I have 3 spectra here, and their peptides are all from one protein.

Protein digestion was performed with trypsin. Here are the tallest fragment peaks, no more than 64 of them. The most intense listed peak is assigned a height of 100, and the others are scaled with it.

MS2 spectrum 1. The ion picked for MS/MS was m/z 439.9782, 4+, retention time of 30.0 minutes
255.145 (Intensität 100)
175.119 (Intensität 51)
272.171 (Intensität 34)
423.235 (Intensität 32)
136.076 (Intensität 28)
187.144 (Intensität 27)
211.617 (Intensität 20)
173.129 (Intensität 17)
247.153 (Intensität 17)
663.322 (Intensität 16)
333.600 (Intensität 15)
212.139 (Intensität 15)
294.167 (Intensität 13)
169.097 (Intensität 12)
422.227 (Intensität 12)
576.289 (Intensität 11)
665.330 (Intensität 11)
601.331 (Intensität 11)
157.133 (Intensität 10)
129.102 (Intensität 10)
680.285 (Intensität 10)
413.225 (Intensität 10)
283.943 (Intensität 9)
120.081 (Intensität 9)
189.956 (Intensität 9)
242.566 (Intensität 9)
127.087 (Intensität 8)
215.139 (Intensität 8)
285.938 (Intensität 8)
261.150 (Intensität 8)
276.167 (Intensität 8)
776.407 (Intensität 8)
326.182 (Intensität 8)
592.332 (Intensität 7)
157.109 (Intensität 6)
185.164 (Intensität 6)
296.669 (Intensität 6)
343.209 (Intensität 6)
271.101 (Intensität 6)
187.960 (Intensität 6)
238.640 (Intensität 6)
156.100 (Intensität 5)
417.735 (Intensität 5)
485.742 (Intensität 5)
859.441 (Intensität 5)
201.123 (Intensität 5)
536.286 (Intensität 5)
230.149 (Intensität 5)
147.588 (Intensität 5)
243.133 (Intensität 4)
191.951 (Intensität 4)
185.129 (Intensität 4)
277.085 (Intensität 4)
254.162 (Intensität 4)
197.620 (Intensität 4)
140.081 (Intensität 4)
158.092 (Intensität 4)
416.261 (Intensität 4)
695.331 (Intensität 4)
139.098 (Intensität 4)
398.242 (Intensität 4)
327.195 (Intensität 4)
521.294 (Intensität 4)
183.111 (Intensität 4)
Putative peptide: RHQVALEM(ox)LSYHTR
Conf.: almost certain
Matched peaks: 175.119 y1; 276.167 y2; 413.225 y3; 576.289 y4; 663.322 y5; 776.407 y6; 294.167 b2; 147.588 b2++; 422.227 b3; 211.617 b3++; 521.294 b4; 261.150 b4++; 592.332 b5; 296.669 b5++; 417.735 b7++; 157.109 y1-H2O; 158.092 y1-NH3; 859.441 y7-CH4SO; 136.076 immonium Y

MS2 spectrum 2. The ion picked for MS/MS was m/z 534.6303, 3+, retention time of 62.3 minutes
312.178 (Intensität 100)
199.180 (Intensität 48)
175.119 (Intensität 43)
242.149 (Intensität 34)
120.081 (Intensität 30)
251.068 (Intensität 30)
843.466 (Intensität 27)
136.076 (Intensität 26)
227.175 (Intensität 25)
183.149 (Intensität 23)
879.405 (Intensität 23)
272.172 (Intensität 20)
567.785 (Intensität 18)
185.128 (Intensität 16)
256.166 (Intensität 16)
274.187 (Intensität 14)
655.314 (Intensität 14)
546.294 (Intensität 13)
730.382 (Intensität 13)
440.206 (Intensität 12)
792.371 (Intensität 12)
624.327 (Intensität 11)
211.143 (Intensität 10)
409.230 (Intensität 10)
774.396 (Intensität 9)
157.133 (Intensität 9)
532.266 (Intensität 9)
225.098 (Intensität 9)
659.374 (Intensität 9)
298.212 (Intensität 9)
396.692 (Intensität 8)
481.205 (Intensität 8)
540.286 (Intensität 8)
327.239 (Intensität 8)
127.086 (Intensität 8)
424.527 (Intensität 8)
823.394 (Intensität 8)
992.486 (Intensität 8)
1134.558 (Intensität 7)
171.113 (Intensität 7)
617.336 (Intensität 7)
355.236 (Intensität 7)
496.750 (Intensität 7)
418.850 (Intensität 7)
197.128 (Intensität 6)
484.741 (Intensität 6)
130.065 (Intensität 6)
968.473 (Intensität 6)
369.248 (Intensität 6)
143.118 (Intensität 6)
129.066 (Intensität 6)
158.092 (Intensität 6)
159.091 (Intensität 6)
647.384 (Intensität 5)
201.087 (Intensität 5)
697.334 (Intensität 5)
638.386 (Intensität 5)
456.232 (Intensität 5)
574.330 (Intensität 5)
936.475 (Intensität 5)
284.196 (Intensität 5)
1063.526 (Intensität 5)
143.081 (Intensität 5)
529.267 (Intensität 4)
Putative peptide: AGILIAALSHDLDHR
Conf.: almost certain
Matched peaks: 175.119 y1; 312.178 y2; 540.286 y4; 655.314 y5; 792.371 y6; 396.692 y6++; 879.405 y7; 440.206 y7++; 992.486 y8; 496.750 y8++; 1063.526 y9; 532.266 y9++; 1134.558 y10; 567.785 y10++; 624.327 y11++; 129.066 b2; 242.149 b3; 355.236 b4; 158.092 y1-NH3; 327.239 a4; 256.166 IAA internal; 284.196 GIL internal; 298.212 LIA internal; 369.248 LIAA internal; 481.205 HDLD internal

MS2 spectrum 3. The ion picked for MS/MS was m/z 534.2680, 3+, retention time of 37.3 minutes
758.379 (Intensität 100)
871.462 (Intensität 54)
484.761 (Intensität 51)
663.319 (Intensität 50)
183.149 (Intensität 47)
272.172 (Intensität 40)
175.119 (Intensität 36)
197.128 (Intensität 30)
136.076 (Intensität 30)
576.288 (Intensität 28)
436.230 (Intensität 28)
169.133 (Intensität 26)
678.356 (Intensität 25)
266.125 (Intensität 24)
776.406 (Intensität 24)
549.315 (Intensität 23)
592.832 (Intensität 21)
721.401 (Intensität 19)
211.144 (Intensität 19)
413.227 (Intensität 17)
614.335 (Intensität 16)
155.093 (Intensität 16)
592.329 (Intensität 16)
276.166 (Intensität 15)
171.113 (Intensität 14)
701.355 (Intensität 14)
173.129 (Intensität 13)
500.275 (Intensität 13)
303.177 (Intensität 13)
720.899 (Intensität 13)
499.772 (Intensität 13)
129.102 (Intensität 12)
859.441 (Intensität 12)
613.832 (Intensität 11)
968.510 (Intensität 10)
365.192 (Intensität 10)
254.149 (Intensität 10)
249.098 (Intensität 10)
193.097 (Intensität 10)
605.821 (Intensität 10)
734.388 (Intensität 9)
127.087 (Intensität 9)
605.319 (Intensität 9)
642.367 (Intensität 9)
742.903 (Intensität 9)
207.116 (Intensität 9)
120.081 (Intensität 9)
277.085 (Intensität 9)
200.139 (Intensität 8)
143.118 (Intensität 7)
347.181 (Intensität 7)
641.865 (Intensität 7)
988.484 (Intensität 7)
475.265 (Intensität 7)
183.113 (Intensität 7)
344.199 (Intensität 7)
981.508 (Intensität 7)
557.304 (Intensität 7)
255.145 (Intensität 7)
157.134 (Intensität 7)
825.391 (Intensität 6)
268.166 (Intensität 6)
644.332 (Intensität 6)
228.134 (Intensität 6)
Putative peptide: HQVALEM(ox)LSYHTR
Conf.: almost certain
Matched peaks: 175.119 y1; 276.166 y2; 413.227 y3; 207.116 y3++; 576.288 y4; 663.319 y5; 776.406 y6; 266.125 b2; 365.192 b3; 436.230 b4; 549.315 b5; 678.356 b6; 825.391 b7; 859.441 y7-CH4SO; 988.484 y8-CH4SO; 249.098 b2-NH3; 347.181 b3-H2O; 136.076 immonium Y

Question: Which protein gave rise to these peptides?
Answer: Phosphodiesterase (PTSG_11971, F2U4B8, Salpingoeca rosetta).

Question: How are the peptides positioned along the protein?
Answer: RHQVALEMLSYHTR (274-287), HQVALEMLSYHTR (275-287), AGILIAALSHDLDHR (396-410).

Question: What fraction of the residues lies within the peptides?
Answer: Of 651 residues, they cover 29 (4%).